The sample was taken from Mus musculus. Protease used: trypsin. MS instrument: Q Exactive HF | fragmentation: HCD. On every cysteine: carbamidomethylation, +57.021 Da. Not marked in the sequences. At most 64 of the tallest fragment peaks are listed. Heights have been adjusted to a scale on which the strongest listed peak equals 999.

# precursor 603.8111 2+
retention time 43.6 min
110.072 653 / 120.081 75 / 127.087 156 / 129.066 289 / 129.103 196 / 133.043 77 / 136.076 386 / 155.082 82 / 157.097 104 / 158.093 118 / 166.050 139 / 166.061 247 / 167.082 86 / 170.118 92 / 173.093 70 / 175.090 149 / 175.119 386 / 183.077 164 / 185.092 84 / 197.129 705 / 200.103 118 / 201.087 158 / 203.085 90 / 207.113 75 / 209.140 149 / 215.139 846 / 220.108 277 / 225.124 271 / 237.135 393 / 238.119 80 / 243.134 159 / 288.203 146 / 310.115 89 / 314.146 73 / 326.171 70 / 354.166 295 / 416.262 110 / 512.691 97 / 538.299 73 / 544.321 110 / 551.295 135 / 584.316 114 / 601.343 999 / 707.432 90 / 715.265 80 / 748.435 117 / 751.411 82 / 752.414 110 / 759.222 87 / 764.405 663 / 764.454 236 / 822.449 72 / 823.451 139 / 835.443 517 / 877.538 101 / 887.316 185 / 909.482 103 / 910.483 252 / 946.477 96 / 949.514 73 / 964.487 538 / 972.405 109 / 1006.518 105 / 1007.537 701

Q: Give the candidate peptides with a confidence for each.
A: EIEAYGQQLR (confidence 99%)

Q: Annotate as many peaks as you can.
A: {"175.119": "y1", "288.203": "y2", "416.262": "y3", "544.321": "y4", "601.343": "y5", "764.405": "y6", "835.443": "y7", "964.487": "y8", "243.134": "b2", "158.093": "y1-NH3", "584.316": "y5-NH3", "946.477": "y8-H2O", "225.124": "b2-H2O", "354.166": "b3-H2O", "215.139": "a2", "173.093": "int EA-CO", "183.077": "int EA-H2O", "201.087": "int EA", "314.146": "int GQQ", "136.076": "Y immonium"}

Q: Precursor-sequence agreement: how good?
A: The error is +3.0 ppm, given a calculated m/z of 603.8093.

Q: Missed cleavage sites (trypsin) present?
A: It has none.

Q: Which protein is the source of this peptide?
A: Envoplakin (Evpl, Q9D952), residues 188 to 197.